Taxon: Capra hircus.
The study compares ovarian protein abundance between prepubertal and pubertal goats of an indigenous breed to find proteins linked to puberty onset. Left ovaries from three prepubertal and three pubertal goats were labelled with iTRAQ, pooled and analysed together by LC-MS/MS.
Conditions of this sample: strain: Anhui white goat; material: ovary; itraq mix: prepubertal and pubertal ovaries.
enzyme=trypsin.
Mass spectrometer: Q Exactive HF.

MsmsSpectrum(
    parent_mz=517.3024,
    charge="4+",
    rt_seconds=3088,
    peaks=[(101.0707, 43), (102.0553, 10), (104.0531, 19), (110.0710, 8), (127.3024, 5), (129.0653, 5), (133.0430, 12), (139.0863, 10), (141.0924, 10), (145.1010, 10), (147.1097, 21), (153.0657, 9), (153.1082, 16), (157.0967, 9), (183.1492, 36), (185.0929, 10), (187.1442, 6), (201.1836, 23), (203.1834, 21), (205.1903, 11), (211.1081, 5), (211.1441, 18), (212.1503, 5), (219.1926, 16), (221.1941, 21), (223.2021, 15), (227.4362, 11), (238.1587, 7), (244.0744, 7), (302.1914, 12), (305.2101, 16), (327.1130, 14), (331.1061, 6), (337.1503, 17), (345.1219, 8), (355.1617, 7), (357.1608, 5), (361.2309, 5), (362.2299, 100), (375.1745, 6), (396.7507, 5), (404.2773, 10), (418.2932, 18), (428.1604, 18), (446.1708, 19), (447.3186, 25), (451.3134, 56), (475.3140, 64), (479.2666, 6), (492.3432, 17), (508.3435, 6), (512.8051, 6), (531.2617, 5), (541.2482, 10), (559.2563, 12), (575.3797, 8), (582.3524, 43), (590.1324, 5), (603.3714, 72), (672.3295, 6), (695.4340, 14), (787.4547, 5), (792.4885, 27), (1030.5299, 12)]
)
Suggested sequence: (+304.21)-GLQPSC(+57.02)TIIPLMK(+304.21)
Estimated confidence: 99%
Calculated monoisotopic mass: 2065.1889 Da; Precursor error: -4.1 ppm; Order taken from the database: P4-S5, C6-I9
Peak labels: {"362.2299": "b1", "603.3714": "b3", "475.3140": "b2", "451.3134": "y1", "101.0707": "immonium Q", "582.3524": "y2", "183.1492": "IP-28 internal", "792.4885": "y4", "447.3186": "a2", "104.0531": "immonium M", "211.1441": "IP internal", "305.2101": "intact tag", "695.4340": "y3", "1030.5299": "b7-18", "133.0430": "immonium C(cam)", "575.3797": "a3", "345.1219": "PSC(+57.02) internal", "672.3295": "PSC(+57.02)TII internal", "787.4547": "b5", "396.7507": "y4^2+"}